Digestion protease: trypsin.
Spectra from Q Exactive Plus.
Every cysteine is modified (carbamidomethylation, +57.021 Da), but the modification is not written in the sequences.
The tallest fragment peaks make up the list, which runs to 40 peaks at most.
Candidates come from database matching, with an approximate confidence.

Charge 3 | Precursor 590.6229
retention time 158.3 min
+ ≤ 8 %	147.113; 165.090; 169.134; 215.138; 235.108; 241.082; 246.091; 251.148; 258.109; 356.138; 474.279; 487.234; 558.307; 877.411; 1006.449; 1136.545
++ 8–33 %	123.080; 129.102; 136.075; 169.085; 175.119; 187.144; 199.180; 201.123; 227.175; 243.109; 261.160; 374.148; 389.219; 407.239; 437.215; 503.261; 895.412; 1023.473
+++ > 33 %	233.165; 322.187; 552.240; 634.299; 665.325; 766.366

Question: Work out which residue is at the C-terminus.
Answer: The residue is arginine (R).

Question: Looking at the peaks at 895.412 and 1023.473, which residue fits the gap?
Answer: That is a gap of 128.061, so it matches glutamine (Q) (residue mass 128.059).

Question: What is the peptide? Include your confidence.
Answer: FIQNMIQETLDDFR (confident, 99%)

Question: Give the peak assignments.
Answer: 175.12 (y1), 187.14 (TL-CO internal), 215.14 (TL internal), 233.17 (a2), 243.11 (QN internal), 246.09 (NM internal), 258.11 (QE internal), 261.16 (b2), 322.19 (y2), 374.15 (QNM internal), 389.22 (b3), 437.22 (y3), 487.23 (IQNM internal), 503.26 (b4), 552.24 (y4), 634.30 (b5), 665.33 (y5), 766.37 (y6), 877.41 (y7-H2O), 895.41 (y7), 1006.45 (y8-NH3), 1023.47 (y8)

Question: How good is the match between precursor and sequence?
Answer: Referenced to the computed m/z of 590.6224, the error is +0.8 ppm.

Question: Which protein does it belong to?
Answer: Protein NEDD1 (Nedd1, P33215), residues 591 to 604.

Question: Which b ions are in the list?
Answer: b2, b3, b4 and b5.